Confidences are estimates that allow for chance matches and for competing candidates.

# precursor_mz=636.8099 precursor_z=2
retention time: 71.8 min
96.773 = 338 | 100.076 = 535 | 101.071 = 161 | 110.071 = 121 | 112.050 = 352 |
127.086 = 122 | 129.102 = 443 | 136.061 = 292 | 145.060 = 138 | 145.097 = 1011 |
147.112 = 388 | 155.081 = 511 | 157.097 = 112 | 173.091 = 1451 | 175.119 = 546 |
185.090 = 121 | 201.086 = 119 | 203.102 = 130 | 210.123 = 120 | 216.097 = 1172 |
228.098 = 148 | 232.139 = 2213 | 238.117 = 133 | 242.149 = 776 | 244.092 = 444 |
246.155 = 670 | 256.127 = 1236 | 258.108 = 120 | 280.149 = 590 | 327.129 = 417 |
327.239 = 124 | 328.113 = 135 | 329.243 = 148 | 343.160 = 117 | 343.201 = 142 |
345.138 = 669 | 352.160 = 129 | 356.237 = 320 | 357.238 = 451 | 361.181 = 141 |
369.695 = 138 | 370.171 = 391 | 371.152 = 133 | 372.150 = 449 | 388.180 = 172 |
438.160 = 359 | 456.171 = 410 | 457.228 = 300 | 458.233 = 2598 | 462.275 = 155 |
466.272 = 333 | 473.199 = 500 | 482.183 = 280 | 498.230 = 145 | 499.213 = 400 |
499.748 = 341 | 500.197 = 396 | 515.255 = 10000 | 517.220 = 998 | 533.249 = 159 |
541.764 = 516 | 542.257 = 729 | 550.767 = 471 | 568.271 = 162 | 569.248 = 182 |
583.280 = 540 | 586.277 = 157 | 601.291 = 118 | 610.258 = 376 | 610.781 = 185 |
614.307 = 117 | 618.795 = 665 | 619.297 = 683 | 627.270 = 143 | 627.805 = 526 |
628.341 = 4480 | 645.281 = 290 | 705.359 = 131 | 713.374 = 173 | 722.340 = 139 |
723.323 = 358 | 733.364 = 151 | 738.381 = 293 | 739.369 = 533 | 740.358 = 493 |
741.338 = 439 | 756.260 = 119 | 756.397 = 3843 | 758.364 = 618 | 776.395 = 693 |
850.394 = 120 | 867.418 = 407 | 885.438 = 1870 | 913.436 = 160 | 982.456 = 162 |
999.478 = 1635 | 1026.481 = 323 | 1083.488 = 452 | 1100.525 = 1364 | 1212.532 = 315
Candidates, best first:
- ATTNEQLGPEGR | firm, 99%
Precursor error: -4.2 ppm
Matched intensity: 75%
Bonds covered: 11 of 11
Residues the ladder does not order: none
Fragment annotation: y1 (175.119), y2 (232.139), y3 (361.181), y4 (458.233), y5 (515.255), y6 (628.341), y7 (756.397), y8 (885.438), y9 (999.478), y10 (1100.525), y10 2+ (550.767), y11 2+ (601.291), b2 (173.091), b4 (388.180), b5 (517.220), b6 (645.281), b7 (758.364), y5-NH3 (498.230), y7-H2O (738.381), y7-NH3 (739.369), y7-H2O 2+ (369.695), y9-NH3 (982.456), y10-H2O 2+ (541.764), y10-NH3 2+ (542.257), b2-H2O (155.081), b3-H2O (256.127), b4-H2O (370.171), b4-NH3 (371.152), b5-H2O (499.213), b5-NH3 (500.197), b6-H2O (627.270), b7-H2O (740.358), b7-NH3 (741.338), a2 (145.097), prec-H2O 2+ (627.805), int(TT-H2O) (185.090), int(TT) (203.102), int(TN) (216.097), int(QL) (242.149), int(NE) (244.092), int(EQ) (258.108), int(TNE-H2O) (327.129), int(TNE) (345.138), int(NEQ) (372.150), int(TNEQ) (473.199), immonium Q (101.071)

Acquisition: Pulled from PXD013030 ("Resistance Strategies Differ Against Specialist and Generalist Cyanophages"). Experimental condition: organism: Synechococcus; treatment: cyanophage infection. Cleavage enzyme: trypsin. Setup: Q Exactive, HCD.